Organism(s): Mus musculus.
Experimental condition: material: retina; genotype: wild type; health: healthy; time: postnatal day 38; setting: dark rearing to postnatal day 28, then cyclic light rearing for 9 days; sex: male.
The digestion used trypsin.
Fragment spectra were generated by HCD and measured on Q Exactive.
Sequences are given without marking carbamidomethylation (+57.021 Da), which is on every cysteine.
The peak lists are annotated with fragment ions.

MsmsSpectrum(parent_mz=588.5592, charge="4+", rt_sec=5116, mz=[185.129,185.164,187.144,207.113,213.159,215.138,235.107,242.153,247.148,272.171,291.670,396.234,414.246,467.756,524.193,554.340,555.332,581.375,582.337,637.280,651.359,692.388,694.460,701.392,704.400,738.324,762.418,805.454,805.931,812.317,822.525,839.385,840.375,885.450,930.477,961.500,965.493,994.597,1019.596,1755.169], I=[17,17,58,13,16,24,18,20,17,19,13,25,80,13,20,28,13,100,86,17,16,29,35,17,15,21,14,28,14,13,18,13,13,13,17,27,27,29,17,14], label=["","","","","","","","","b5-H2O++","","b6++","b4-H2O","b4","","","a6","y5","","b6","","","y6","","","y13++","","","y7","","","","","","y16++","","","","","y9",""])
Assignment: RGLSPACSDSSTLTLIHSALHK
Match confidence: probable
Could also be: none close
Calculated monoisotopic mass: 2350.2063 Da; Mass error: +0.6 ppm; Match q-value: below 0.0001; Protein match: Rootletin (Crocc, Q8CJ40); Location: 510-531